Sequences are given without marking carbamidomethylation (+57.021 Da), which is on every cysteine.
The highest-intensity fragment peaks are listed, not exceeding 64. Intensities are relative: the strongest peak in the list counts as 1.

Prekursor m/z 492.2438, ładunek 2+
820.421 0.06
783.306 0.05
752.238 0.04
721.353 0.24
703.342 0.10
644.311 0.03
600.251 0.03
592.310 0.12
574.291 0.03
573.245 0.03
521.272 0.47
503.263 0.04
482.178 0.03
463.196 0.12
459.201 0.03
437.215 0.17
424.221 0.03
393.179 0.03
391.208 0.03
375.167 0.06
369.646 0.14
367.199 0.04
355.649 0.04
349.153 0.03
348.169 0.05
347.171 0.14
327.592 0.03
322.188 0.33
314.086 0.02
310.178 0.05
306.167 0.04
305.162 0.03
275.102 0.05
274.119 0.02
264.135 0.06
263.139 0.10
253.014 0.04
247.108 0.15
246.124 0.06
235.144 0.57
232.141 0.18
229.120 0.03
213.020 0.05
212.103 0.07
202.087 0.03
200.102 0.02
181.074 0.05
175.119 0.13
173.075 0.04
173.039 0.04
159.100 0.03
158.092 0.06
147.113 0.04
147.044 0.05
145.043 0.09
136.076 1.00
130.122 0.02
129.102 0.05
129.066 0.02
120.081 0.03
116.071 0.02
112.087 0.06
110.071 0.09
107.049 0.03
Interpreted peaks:
147.113 y1 +K
310.178 y2 +Y
367.199 y3 +G
424.221 y4 +G
521.272 y5 +P
592.310 y6 +A
721.353 y7 +E
820.421 y8 +V
263.139 b2 +YV
129.102 y1-H2O
703.342 y7-H2O
235.144 a2
212.103 internal PGG
229.120 internal VE
375.167 internal PGGY
136.076 imm Y
Assignment: YVEAPGGYK 0.99
Modified residues: none; Calculated monoisotopic mass: 982.4760 Da; Intensity explained: 51%; Backbone bonds with an ion: 8 of 8; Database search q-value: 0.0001; Protein's organism: Bombyx mori

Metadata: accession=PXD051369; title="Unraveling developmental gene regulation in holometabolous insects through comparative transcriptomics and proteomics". organism=Bombyx mori. The sample: material: whole animal; time: egg, freshly laid (white); stage: egg. Digestion: trypsin. The mass spectrometer used was Orbitrap Exploris 480, with HCD as the fragmentation method.